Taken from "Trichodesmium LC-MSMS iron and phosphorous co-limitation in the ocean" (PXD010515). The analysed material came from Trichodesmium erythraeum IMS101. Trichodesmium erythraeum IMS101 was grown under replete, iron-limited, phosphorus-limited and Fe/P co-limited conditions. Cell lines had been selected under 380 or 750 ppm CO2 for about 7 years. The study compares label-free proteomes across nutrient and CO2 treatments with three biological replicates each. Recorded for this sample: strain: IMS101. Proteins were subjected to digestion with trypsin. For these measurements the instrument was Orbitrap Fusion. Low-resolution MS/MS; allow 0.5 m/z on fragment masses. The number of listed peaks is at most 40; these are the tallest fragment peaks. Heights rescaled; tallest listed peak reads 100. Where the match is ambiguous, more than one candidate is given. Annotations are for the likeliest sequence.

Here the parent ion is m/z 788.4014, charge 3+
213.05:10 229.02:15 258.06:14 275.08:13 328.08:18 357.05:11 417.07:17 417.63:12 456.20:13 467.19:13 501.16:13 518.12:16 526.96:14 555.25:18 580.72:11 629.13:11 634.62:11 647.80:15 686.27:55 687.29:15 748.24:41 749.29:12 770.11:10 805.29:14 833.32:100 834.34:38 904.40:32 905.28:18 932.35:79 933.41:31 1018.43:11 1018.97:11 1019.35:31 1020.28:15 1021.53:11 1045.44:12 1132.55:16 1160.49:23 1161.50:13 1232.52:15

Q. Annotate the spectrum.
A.
m/z 833.32: b_7
m/z 932.35: b_8
m/z 686.27: b_6
m/z 748.24: y_6
m/z 834.34: b_7 13C
m/z 904.40: y_8
m/z 1019.35: y_9
m/z 933.41: b_8 13C
m/z 1160.49: b_10
m/z 555.25: b_5
m/z 905.28: y_8 13C
m/z 417.07: b_7²⁺
m/z 518.12: y_4
m/z 1132.55: y_10
m/z 1020.28: y_9 13C
m/z 229.02: b_4²⁺
m/z 687.29: b_6 13C
m/z 258.06: y_2-NH3
m/z 275.08: y_2
m/z 1161.50: b_10 13C
m/z 467.19: b_8²⁺
m/z 501.16: y_4-NH3
m/z 456.20: b_4
m/z 749.29: y_6 13C
m/z 1045.44: b_9
m/z 580.72: b_10²⁺
m/z 629.13: y_5-H2O
m/z 357.05: b_3

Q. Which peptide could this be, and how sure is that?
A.
1) RAEVVMFVIDALDGVTEQDQK [firm]

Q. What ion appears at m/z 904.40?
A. The peak at m/z 904.40 belongs to y_8, i.e. the last 8 residues (GVTEQDQK), charge 1+.

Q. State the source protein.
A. GTPase Der (der, Q119L7), residues 258 to 278.